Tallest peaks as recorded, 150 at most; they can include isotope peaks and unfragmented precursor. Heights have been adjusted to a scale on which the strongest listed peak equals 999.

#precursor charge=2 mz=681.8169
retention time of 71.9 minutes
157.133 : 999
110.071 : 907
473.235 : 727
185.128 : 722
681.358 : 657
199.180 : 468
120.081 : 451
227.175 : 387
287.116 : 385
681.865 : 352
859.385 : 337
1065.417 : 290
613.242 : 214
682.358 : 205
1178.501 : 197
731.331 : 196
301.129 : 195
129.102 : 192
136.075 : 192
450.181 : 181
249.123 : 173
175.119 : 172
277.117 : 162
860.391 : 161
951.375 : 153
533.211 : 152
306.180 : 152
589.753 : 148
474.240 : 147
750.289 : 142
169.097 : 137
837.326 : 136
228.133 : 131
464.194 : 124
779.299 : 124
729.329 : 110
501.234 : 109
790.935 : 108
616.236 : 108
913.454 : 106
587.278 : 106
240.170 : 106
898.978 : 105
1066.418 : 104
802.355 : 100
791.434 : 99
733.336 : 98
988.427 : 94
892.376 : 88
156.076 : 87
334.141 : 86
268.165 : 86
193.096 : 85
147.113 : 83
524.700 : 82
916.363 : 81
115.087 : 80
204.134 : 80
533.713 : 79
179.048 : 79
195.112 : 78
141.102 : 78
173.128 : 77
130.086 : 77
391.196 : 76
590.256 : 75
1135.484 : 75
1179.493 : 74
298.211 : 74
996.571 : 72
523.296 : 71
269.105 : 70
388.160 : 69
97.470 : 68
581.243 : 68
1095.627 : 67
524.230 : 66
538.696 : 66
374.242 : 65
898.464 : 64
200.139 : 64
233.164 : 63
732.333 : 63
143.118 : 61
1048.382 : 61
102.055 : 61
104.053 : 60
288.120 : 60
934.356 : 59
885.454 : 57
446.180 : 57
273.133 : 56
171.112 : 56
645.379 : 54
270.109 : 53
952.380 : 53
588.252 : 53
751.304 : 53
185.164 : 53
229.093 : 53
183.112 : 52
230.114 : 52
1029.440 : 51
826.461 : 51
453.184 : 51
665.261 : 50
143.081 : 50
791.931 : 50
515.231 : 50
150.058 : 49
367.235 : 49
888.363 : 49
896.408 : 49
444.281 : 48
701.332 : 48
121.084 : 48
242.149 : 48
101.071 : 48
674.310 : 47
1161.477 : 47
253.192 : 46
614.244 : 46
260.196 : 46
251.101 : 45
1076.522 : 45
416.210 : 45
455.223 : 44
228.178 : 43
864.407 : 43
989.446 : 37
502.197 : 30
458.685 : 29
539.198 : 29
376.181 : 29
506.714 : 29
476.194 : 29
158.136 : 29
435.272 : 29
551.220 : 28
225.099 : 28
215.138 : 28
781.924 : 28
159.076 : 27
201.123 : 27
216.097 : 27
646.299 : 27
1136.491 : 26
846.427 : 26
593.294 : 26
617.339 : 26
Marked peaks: {"104.053": "imm. M", "110.071": "imm. H", "136.075": "imm. Y", "150.058": "y1", "157.133": "a2", "158.136": "a2 isotope", "185.128": "b2", "269.105": "y2-H2O", "287.116": "y2", "288.120": "y2 isotope", "298.211": "b3", "388.160": "int SHY", "450.181": "y3", "453.184": "int NNSH", "464.194": "int HYY", "476.194": "y7++", "524.700": "y8-NH3++", "533.211": "y8++", "533.713": "y8++ isotope", "551.220": "int SHYY", "581.243": "y9-NH3++", "589.753": "y9++", "590.256": "y9++ isotope", "613.242": "y4", "614.244": "y4 isotope", "646.299": "y10++", "837.326": "y6", "885.454": "a8", "913.454": "b8", "934.356": "y7-NH3", "951.375": "y7", "952.380": "y7 isotope", "1048.382": "y8-NH3", "1065.417": "y8", "1066.418": "y8 isotope", "1161.477": "y9-NH3", "1178.501": "y9"}
Assignment: ALLNNSHYYHM
Posterior probability: 99%
Other contenders: nothing close
Molecular formula: C61H87N17O17S
Precursor mass error: +0.4 ppm
Share of listed intensity explained: 36%
Source protein: Dihydrolipoyl dehydrogenase, mitochondrial (Dld, O08749)
Organism: Mus musculus
Measured neutral mass: 1361.619 Da
Peptide ends: one end was not made by the enzyme

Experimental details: Sampled organism(s): Mus musculus. Sample conditions: genotype: wild type. Enzyme: trypsin. Spectra from Q Exactive Plus, fragmentation method HCD.